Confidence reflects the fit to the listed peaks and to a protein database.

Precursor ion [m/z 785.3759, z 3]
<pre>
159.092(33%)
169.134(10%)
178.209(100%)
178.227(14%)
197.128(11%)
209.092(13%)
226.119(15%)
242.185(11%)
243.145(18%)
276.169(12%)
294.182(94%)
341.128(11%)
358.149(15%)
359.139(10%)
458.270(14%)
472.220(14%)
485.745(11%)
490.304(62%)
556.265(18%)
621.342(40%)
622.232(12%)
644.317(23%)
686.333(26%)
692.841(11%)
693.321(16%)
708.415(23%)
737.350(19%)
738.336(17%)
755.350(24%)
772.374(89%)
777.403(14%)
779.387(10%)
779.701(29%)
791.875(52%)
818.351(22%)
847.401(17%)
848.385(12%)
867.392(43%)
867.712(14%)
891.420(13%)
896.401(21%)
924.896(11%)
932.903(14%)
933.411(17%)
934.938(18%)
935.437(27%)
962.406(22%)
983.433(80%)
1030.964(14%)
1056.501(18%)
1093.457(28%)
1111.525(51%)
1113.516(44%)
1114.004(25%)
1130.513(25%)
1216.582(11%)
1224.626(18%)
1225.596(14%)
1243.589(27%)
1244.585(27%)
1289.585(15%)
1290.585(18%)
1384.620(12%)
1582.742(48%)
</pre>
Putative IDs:
1) KNGWSAQPTC[Carbamidomethyl]IKSC[Carbamidomethyl]DMPVFK - 0.99
PTMs: carbamidomethylation on C10 and carbamidomethylation on C14
Elemental formula: C102H160N28O30S3
Calculated mass: 2353.1017 Da
Bond coverage: 15 of 19
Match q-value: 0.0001
Ions assigned: 294.182 y2; 197.128 y3^2+; 490.304 y4; 621.342 y5; 896.401 y7; 983.433 y8; 1111.525 y9; 556.265 y9^2+; 1224.626 y10; 1384.620 y11; 1582.742 y13; 791.875 y13^2+; 891.420 y15^2+; 934.938 y16^2+; 1056.501 y18^2+; 1113.516 y19^2+; 243.145 b2; 644.317 b6; 772.374 b7; 485.745 b9^2+; 1130.513 b10; 1243.589 b11; 686.333 b12^2+; 867.392 b15^2+; 932.903 b16^2+; 1030.964 b18^2+; 276.169 y2-18; 847.401 y14-17^2+; 226.119 b2-17; 755.350 b7-17; 1225.596 b11-18; 779.701 p-17^3+; 242.185 internal-IK; 341.128 internal-PTC[Carbamidomethyl]-18; 358.149 internal-NGW; 359.139 internal-PTC[Carbamidomethyl]; 472.220 internal-PTC[Carbamidomethyl]I; 159.092 imm(W); 933.411 b16^2+ isotope; 935.437 y16^2+ isotope; 1244.585 b11 isotope

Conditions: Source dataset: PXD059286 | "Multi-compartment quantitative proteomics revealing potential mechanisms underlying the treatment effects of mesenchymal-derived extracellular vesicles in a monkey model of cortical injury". Sampled organism(s): Macaca mulatta. Experimental condition: material: depleted plasma; health: cortical injury of primary motor cortex; time: 14 days after injury (before second infusion). Proteins were cut into peptides with trypsin. MS2 spectra: HCD, acquired on Orbitrap Fusion Lumos.